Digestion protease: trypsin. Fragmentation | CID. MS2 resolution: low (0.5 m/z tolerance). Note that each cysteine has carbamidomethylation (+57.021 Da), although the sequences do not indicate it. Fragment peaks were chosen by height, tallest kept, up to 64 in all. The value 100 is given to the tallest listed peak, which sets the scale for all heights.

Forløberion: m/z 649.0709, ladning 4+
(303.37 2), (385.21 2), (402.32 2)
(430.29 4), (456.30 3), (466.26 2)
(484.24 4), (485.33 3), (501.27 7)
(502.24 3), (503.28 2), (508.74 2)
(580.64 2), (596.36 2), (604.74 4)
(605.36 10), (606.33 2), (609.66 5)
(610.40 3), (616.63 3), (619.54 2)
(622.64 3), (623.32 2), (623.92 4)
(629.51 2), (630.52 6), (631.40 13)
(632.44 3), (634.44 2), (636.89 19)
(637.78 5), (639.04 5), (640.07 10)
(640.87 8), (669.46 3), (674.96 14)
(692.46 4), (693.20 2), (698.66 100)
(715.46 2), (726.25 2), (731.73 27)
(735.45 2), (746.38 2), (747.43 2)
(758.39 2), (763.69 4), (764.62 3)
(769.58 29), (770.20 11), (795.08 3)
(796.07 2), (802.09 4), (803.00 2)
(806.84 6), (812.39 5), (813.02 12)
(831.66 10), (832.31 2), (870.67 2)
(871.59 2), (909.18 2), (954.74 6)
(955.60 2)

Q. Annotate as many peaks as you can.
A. b5-17 at 484.24; b5 at 501.27; b5+i at 502.24; y17^3 at 636.89; y18^3 at 674.96; y19^3 at 698.66; b14^2 or y20^3 at 731.73; y21^3 at 769.58; y14^2 at 802.09; y23^3 at 831.66

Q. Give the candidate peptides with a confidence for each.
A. {"TGENVANPAHTEKLDQAANEAEKR": "99%"}

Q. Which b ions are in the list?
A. b5.

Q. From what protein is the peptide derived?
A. Adenylate kinase isoenzyme 5 (A0A8W8KME6), residues 628 to 651.

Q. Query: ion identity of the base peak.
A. What appears at m/z 698.66 is y19^3, namely the last 19 residues (ANPAHTEKLDQAANEAEKR), charge 3+.

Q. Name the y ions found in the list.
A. y14, y17, y18, y19, y21 and y23.